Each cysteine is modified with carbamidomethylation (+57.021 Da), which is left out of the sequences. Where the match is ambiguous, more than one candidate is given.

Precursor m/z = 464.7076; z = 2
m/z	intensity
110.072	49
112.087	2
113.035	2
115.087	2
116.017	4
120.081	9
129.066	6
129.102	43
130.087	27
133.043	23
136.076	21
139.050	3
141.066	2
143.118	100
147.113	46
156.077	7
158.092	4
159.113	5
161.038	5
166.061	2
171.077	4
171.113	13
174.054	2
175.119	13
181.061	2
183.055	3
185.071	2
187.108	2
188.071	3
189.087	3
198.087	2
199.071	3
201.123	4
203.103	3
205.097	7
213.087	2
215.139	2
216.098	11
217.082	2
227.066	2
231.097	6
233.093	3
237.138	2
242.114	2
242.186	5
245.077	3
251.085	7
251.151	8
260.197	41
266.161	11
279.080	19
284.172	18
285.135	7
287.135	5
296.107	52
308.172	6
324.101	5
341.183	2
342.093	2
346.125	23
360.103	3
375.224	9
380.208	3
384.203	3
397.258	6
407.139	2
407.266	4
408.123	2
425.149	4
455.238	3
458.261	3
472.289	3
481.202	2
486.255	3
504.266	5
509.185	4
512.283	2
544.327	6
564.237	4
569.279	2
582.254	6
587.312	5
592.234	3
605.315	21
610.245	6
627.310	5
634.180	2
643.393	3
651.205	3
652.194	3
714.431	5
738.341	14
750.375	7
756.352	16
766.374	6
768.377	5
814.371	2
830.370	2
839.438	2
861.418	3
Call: CYTEDLK
Match confidence: almost certain
Other possibilities: none found
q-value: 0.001
Order not shown by the fragments: none
Assigned peaks: y(1)-H2O = 129.102 | y(1)-NH3 = 130.087 | a(1) = 133.043 | imm(Y) = 136.076 | y(1) = 147.113 | y(2)-H2O = 242.186 | y(2) = 260.197 | a(2) = 296.107 | b(2) = 324.101 | int(TED) = 346.125 | y(3) = 375.224 | b(3)-H2O = 407.139 | b(3) = 425.149 | y(4)-H2O = 486.255 | y(4) = 504.266 | int(YTED) = 509.185 | y(5) = 605.315 | b(5)-H2O = 651.205 | y(6) = 768.377

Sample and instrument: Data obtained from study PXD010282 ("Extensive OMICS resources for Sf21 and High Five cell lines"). The study's record names Spodoptera frugiperda and Trichoplusia ni. The sample: strain: Sf21; material: cells; extract: tryptic peptides, high pH reversed-phase prefractionated; method: MaxQuant Andromeda peak list, HCD FTMS. The proteins underwent trypsin digestion. Fragment m/z values are singly charged equivalents where a charge could be assigned, and as recorded otherwise.